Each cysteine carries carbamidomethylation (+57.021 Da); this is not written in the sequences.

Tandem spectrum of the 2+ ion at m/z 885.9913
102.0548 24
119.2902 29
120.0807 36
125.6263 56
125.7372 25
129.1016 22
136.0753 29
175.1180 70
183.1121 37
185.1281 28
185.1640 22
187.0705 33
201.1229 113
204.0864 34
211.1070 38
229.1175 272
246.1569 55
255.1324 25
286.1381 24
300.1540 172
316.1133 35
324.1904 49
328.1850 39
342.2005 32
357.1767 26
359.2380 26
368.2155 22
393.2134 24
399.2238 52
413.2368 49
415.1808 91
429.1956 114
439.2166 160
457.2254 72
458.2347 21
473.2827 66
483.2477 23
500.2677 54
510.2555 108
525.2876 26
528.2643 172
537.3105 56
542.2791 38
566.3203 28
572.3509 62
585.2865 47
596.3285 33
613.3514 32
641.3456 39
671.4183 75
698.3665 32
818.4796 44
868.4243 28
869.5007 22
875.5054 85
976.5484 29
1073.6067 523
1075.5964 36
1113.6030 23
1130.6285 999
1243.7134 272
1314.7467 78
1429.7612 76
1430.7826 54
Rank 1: EVLDALGPTGFVVNIAR 99%
Modifications: none | Chemical formula: C80H131N21O24 | Precursor error: +0.3 ppm | Explained intensity: 82% | Bonds covered: 15 of 16 | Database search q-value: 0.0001
Marked peaks: 175.1180: y1 +R; 246.1569: y2 +A; 359.2380: y3 +I; 473.2827: y4 +N; 572.3509: y5 +V; 671.4183: y6 +V; 818.4796: y7 +F; 875.5054: y8 +G; 976.5484: y9 +T; 1073.6067: y10 +P; 537.3105: y10++; 1130.6285: y11 +G; 1243.7134: y12 +L; 1314.7467: y13 +A; 1429.7612: y14 +D; 229.1175: b2 +EV; 342.2005: b3 +L; 457.2254: b4 +D; 528.2643: b5 +A; 641.3456: b6 +L; 698.3665: b7 +G; 1113.6030: y11-NH3; 613.3514: y12-H2O++; 211.1070: b2-H2O; 324.1904: b3-H2O; 439.2166: b4-H2O; 510.2555: b5-H2O; 102.0548: a1; 201.1229: a2; 500.2677: a5; 185.1281: int AL; 187.0705: int DA; 300.1540: int LDA; 328.1850: int VLD; 357.1767: int DALG; 399.2238: int VLDA; 413.2368: int LDAL; 120.0807: imm. F

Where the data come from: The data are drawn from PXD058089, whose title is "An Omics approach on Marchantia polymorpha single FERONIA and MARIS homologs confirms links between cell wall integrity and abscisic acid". The origin of the sample is Marchantia polymorpha. Digest: trypsin. MS2 spectra: HCD, acquired on Q Exactive Plus.